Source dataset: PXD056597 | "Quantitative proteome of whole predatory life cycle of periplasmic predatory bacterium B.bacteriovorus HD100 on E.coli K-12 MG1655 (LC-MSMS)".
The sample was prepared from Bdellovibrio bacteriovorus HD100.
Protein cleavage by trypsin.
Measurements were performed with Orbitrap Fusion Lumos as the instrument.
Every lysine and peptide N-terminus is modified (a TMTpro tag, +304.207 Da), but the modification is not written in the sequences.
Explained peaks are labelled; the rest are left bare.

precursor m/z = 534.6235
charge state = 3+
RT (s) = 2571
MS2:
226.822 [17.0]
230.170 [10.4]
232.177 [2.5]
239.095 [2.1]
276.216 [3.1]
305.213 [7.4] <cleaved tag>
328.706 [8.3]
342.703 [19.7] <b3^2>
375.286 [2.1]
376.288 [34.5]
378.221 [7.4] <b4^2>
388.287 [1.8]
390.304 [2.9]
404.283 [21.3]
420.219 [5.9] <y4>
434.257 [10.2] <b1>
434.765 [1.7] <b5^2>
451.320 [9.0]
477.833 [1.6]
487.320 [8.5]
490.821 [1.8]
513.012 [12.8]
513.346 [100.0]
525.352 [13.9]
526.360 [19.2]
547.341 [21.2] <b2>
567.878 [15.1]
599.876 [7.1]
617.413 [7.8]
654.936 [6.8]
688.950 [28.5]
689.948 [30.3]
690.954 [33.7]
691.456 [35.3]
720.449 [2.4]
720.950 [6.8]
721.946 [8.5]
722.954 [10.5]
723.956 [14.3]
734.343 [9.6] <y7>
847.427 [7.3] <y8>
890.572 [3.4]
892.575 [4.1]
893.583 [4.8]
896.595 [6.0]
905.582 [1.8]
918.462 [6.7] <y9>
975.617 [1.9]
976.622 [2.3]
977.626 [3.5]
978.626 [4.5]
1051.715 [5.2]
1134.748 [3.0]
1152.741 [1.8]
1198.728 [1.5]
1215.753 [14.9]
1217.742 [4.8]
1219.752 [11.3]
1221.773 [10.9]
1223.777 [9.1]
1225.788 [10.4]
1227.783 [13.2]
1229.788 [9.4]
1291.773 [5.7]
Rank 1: EIHALAQDSTGR
Confidence: 90%
Next best: nothing close
Mods: only the fixed ones
Formula: C61[13C]7H113N19[15N]2O23
Error: -0.4 ppm
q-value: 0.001
Measured neutral mass: 1600.849 Da
Order not fixed by the main ion series: A6-D8, S9-R12